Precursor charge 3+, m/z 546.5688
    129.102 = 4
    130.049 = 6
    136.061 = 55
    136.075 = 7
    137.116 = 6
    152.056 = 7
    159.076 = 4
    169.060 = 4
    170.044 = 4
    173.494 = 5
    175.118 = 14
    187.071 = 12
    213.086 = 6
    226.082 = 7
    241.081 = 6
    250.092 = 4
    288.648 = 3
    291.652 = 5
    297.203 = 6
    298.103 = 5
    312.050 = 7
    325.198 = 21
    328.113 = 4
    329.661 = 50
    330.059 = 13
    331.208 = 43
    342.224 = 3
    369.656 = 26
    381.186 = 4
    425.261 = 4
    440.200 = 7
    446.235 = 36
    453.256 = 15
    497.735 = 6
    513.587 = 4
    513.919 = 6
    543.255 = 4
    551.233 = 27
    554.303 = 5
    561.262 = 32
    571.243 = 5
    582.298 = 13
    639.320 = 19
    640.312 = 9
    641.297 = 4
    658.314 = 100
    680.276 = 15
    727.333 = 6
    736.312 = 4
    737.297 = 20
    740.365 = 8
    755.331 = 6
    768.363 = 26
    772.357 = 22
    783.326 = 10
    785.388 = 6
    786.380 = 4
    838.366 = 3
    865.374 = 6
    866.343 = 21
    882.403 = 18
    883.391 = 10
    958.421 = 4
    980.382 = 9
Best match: RS(ph)VQEGENPDDGVR
Conf.: 99%
Mods: phosphorylation on S2
Molecular formula: C61H101N22O29P
Monoisotopic mass: 1636.6842 Da
Matched intensity: 67%
Protein: RNA-binding protein 34 (RBM34, P42696)
Protein positions: 13-26
Order taken from the database: R1-Q4, G12-V13
Identified fragments:
159.076	int(EG-CO)
169.060	int(EG-H2O)
175.118	y1
187.071	int(EG)
213.086	int(PD)
291.652	b5-H3PO4++
325.198	b3-H3PO4
328.113	int(PDD)
329.661	y6++
331.208	y3
446.235	y4
453.256	b4-H3PO4
543.255	y5-H2O
551.233	b4
561.262	y5
582.298	b5-H3PO4
639.320	b6-H3PO4
658.314	y6
680.276	b5
737.297	b6
755.331	y7-NH3
768.363	b7-H3PO4
772.357	y7
866.343	b7
882.403	b8-H3PO4
883.391	y8-H2O
958.421	y9
980.382	b8

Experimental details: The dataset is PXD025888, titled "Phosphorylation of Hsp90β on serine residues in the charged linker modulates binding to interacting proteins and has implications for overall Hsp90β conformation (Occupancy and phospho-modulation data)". Taxon: Homo sapiens. For these measurements the instrument was Orbitrap Fusion.